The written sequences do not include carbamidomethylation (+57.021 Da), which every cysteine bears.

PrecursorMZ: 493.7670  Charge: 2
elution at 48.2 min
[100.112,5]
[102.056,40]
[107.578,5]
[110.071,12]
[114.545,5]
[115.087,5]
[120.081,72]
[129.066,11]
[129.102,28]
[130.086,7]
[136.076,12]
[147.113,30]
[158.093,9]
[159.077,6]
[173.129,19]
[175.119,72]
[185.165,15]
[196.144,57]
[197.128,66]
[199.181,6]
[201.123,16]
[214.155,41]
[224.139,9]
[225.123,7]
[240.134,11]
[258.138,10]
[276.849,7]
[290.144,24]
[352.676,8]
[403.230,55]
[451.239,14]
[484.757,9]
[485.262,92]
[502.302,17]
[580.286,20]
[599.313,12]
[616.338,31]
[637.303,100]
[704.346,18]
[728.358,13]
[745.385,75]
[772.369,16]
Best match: QIENVLDR (0.99)
Molecular formula: C41H71N13O15
Theoretical neutral mass: 985.5193 Da
Precursor mass error: +0.2 ppm
Share of listed intensity explained: 47%
Bond coverage: 6 of 7
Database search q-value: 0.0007
Source protein: AT22944p (tous, Q8IHA3)
Protein positions: 1109-1116
Order taken from the database: Q1-I2
Matched peaks:
102.056  E immonium
158.093  y1-NH3
175.119  y1
214.155  a2
224.139  b2-H2O
225.123  b2-NH3
290.144  y2
403.230  y3
484.757  precursor-H2O++
485.262  precursor-NH3++
502.302  y4
599.313  y5-NH3
616.338  y5
728.358  y6-NH3
745.385  y6

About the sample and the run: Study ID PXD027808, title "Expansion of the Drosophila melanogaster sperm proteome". The sample was obtained from Drosophila melanogaster. Experimental condition: strain: w1118; material: sperm from seminal vesicles; time: 7 days old; medium: cornmeal medium. Digest: trypsin. The instrument in this experiment was Q Exactive.